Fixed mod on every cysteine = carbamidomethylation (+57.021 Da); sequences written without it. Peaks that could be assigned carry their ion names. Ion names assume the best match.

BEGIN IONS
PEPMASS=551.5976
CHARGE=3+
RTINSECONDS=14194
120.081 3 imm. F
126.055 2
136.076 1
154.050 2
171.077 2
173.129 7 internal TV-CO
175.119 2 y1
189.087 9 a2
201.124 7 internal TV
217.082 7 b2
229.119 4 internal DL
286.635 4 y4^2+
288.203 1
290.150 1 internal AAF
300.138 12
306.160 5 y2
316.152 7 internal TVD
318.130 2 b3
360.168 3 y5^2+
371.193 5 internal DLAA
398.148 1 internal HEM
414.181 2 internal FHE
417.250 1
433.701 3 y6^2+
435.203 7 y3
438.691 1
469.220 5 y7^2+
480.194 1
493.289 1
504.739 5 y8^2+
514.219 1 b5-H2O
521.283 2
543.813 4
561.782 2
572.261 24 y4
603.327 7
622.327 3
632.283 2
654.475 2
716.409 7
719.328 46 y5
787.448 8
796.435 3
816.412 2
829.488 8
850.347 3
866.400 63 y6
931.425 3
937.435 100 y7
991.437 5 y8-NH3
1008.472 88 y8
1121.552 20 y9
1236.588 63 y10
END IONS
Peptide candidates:
- SETVDLAAFFHEMR 99%
Modifications: none | Formula: C73H109N19O23S | Monoisotopic mass: 1651.7664 Da | Intensity explained: 86% | Bonds covered: 12 of 13 | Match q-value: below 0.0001 | Observed mass: 1651.771 Da

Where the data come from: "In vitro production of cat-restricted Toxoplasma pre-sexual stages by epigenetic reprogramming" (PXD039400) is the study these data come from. The study covers Homo sapiens and Toxoplasma gondii RH. The peptides result from digestion with trypsin. Instrument used: Q Exactive HF.